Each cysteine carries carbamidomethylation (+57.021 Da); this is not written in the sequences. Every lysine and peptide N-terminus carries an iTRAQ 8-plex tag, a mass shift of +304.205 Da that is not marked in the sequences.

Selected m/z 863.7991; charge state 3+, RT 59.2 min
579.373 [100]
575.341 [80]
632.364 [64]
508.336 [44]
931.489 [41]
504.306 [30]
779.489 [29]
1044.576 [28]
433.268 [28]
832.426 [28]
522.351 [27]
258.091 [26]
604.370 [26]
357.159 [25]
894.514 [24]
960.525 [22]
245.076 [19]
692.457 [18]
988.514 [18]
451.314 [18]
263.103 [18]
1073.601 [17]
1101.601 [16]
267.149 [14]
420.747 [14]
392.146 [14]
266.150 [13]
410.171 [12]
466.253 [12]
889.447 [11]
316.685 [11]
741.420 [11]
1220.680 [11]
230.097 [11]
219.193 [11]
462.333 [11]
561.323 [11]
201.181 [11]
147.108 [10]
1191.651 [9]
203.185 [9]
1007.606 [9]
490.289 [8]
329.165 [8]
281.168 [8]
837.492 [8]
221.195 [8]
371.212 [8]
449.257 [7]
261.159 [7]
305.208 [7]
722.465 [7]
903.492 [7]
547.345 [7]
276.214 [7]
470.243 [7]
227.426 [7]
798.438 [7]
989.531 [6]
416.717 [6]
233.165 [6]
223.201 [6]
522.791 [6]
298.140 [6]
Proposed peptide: unidentified
Precursor neutral mass: 2588.375 Da

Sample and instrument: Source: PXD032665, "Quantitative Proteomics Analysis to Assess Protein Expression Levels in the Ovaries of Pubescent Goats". The material is from Capra hircus. Recorded for this sample: strain: Anhui white goat; material: ovary; itraq mix: prepubertal and pubertal ovaries. Digestion protease: trypsin. The instrument used was Q Exactive HF.